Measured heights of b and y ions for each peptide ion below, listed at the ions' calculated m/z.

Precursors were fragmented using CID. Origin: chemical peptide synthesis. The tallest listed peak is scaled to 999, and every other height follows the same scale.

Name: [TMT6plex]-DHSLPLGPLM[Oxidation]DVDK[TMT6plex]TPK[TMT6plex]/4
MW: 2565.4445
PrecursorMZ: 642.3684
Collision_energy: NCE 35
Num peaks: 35
285.148 10 b_3++
341.690 50 b_4++
376.276 30 y_1
390.216 40 b_5++
446.758 80 b_6++
466.321 70 y_4++
473.328 140 y_2
475.269 110 b_7++
482.256 20 b_2
523.795 70 b_8++
539.981 330 y_10+++
558.988 240 y_11+++
569.288 30 b_3
573.368 70 y_6++
574.376 40 y_3
580.337 50 b_9++
596.683 10 y_12+++
629.034 999 y_13+++
630.882 80 y_7++
653.855 10 b_10++
665.032 90 b_14+++
666.729 30 y_14+++
682.372 410 b_4
698.715 280 b_15+++
704.400 110 y_8++
711.368 40 b_11++
731.066 10 b_16+++
760.903 30 b_12++
809.468 280 y_10++
818.416 30 b_13++
837.979 110 y_11++
892.509 60 b_6
894.521 50 y_12++
943.047 140 y_13++
949.530 80 b_7

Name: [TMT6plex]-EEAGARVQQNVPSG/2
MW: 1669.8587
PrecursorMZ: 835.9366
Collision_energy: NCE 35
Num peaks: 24
260.124 30 y_3
359.213 30 b_1
488.255 90 b_2
535.793 20 b_8++
556.794 20 y_11++
559.292 30 b_3
599.823 60 b_9++
601.294 10 y_6
616.314 30 b_4
656.844 749 b_10++
687.351 30 b_5
706.378 999 b_11++
729.353 10 y_7
754.905 70 b_12++
798.421 100 b_13++
843.452 20 b_6
942.521 30 b_7
984.522 20 y_9
1070.579 30 b_8
1112.581 40 y_11
1183.618 80 y_12
1198.638 20 b_9
1312.681 60 b_10
1411.749 110 b_11

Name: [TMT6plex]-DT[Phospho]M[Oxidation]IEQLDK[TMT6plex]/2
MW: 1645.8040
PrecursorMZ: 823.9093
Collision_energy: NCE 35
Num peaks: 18
345.197 260 b_1
376.276 999 y_1
431.248 10 y_5++
491.303 210 y_2
526.211 420 b_2
604.387 220 y_3
651.814 20 y_8++
673.247 60 b_3
732.445 300 y_4
786.331 230 b_4
861.488 450 y_5
915.373 230 b_5
974.572 220 y_6
1043.432 110 b_6
1121.607 869 y_7
1156.516 110 b_7
1271.543 569 b_8
1302.621 150 y_8

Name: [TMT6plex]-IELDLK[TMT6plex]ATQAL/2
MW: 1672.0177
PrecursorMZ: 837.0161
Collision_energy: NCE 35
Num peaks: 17
343.254 90 b_1
472.297 180 b_2
585.381 270 b_3
621.397 260 b_7++
671.921 200 b_8++
700.408 679 b_4
735.950 629 b_9++
771.469 999 b_10++
813.492 90 b_5
860.540 100 y_6
973.624 509 y_7
1088.651 110 y_8
1170.750 50 b_6
1201.735 130 y_9
1241.787 40 b_7
1330.778 140 y_10
1342.835 20 b_8

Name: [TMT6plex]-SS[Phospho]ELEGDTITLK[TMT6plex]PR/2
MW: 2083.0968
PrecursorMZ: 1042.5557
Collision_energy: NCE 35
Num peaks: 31
317.202 10 b_1
484.201 20 b_2
529.350 60 y_7++
586.864 90 y_8++
613.243 100 b_3
615.374 40 y_9++
629.430 350 y_3
726.327 140 b_4
736.438 80 y_11++
742.514 170 y_4
800.959 110 y_12++
843.561 330 y_5
855.370 999 b_5
884.458 160 y_13++
906.973 120 b_12++
912.391 220 b_6
955.500 230 b_13++
956.645 240 y_6
1027.418 509 b_7
1057.693 989 y_7
1128.466 40 b_8
1172.720 120 y_8
1229.741 420 y_9
1241.550 80 b_9
1342.598 50 b_10
1358.784 180 y_10
1455.682 60 b_11
1471.868 110 y_11
1600.911 80 y_12
1767.909 20 y_13
1812.940 150 b_12

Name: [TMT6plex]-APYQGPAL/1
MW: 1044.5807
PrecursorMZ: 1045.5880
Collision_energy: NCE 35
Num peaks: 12
300.192 10 y_3
301.207 50 b_1
357.213 20 y_4
398.260 20 b_2
485.272 90 y_5
561.323 190 b_3
648.335 20 y_6
689.382 659 b_4
745.388 999 y_7
746.403 559 b_5
843.456 30 b_6
914.493 380 b_7

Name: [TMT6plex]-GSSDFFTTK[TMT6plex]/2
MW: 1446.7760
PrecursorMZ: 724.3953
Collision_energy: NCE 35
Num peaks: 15
287.192 40 b_1
374.224 40 b_2
376.276 280 y_1
461.256 30 b_3
477.323 100 y_2
537.787 30 y_7++
576.283 999 b_4
578.371 180 y_3
870.419 140 b_6
872.508 829 y_5
971.467 70 b_7
987.535 50 y_6
1072.515 160 b_8
1074.567 40 y_7
1161.599 40 y_8

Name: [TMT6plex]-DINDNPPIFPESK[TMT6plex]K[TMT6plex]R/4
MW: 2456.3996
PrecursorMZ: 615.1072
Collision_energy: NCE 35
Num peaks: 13
326.227 10 y_4+++
345.197 10 b_1
401.592 30 y_6+++
458.281 20 b_2
553.358 999 y_5++
572.324 30 b_3
601.885 70 y_6++
675.419 70 y_7++
687.351 80 b_4
731.961 40 y_8++
780.487 360 y_9++
801.394 180 b_5
829.014 80 y_10++

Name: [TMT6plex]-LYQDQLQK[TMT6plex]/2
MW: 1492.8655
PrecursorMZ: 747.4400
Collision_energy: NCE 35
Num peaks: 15
343.254 939 b_1
376.276 787 y_1
430.756 15 y_5++
504.334 711 y_2
506.318 741 b_2
576.317 30 y_7++
617.418 484 y_3
634.376 741 b_3
749.403 91 b_4
860.504 590 y_5
877.462 469 b_5
988.562 530 y_6
990.546 530 b_6
1118.604 515 b_7
1151.626 999 y_7

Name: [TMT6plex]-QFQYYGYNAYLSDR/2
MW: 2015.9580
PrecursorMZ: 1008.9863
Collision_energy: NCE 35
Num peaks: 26
358.229 470 b_1
377.178 80 y_3
490.262 120 y_4
505.297 360 b_2
611.280 10 y_10++
633.356 999 b_3
653.325 210 y_5
724.362 200 y_6
796.419 839 b_4
830.376 30 y_13++
838.405 300 y_7
959.482 829 b_5
1001.469 90 y_8
1016.504 310 b_6
1058.490 879 y_9
1179.567 330 b_7
1221.553 939 y_10
1293.610 350 b_8
1364.647 400 b_9
1384.617 759 y_11
1512.675 380 y_12
1527.711 260 b_10
1640.795 220 b_11
1659.744 759 y_13
1727.827 30 b_12
1842.854 639 b_13

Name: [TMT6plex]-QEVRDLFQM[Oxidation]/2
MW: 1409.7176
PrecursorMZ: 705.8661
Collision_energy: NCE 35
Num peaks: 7
429.238 400 b_5++
487.271 300 b_2
559.314 200 b_7++
623.343 999 b_8++
857.468 300 b_5
924.461 200 y_7
1117.620 100 b_7